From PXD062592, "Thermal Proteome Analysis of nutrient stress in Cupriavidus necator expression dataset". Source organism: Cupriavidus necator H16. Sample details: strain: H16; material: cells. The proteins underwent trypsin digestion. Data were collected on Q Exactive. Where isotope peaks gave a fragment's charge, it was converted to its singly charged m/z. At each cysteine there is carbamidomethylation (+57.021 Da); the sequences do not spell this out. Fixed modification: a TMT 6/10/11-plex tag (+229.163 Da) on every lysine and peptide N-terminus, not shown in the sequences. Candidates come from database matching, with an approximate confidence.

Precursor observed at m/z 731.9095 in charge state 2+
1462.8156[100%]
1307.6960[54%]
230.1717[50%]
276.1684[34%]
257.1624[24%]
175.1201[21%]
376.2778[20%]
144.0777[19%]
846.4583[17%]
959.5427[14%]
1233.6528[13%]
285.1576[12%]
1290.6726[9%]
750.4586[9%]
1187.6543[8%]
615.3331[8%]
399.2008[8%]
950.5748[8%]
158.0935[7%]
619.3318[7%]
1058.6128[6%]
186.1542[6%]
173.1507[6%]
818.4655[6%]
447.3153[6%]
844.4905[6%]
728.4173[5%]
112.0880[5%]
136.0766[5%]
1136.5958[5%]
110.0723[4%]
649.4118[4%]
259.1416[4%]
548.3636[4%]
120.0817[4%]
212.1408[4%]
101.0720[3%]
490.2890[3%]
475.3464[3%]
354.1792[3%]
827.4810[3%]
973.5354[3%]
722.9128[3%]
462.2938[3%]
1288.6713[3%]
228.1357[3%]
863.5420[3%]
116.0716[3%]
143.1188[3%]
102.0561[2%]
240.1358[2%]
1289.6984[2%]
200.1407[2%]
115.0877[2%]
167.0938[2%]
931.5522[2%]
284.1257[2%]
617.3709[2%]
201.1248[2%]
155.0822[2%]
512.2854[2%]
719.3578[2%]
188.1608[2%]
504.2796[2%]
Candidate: PYENILVETR (99%)
Modified residues: only the fixed ones
Elemental formula: C63[13C]4H108N15[15N]O20
Matched intensity: 53%
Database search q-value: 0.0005
Taxon: Cupriavidus necator
Stretches of unproven order: N4-I5
Peak assignments:
  175.1201 y1 +R
  276.1684 y2 +T
  504.2796 y4 +VE
  617.3709 y5 +L
  844.4905 y7 +NI
  973.5354 y8 +E
  1136.5958 y9 +Y
  490.2890 b2 +PY
  619.3318 b3 +E
  846.4583 b5 +NI
  959.5427 b6 +L
  1058.6128 b7 +V
  1187.6543 b8 +E
  158.0935 y1-NH3
  259.1416 y2-NH3
  462.2938 a2
  818.4655 a5
  931.5522 a6
  722.9128 p-H2O++
  1462.8156 p
  102.0561 E immonium
  112.0880 R-NH3 immonium
  136.0766 Y immonium
  230.1717 intact tag